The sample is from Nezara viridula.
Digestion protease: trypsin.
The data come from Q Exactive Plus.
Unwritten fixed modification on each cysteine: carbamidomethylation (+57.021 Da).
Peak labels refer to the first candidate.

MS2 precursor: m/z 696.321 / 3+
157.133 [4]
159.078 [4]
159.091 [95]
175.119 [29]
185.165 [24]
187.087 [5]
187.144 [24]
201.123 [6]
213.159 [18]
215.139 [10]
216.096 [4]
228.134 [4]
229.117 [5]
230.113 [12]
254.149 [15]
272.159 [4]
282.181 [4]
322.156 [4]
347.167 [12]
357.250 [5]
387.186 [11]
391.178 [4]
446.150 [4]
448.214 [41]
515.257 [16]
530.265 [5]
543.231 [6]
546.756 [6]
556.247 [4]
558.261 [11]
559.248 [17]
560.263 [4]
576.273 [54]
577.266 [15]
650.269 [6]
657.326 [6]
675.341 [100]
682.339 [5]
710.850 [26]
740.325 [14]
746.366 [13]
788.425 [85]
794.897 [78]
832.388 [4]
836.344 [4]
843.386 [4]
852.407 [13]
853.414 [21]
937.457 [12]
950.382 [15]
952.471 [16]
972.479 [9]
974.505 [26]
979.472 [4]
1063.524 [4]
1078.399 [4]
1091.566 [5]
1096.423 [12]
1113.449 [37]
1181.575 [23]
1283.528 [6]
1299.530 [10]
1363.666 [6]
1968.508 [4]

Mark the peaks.
159.078,internal TG
159.091,immonium W
175.119,y1
185.165,internal LV-CO
213.159,internal LV
216.096,b2
228.134,internal VQ
230.113,internal QT
347.167,y3
446.150,b4
448.214,y4
558.261,y5-H2O
559.248,y5-NH3
576.273,y5
650.269,b10++
657.326,y6-H2O
675.341,y6
788.425,y7
836.344,b7
950.382,b8
974.505,y8
1096.423,b9-NH3
1113.449,b9
1299.530,b10

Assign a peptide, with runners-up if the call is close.
TNDDKFDNYWLVQTGDR - firm
Probable co-eluting peptide: ITGLDPAGPFFSQNKPNER (3+, m/z 696.69): b2 215.139, b3 272.159, y4 515.257, y8 972.479, y11 1363.666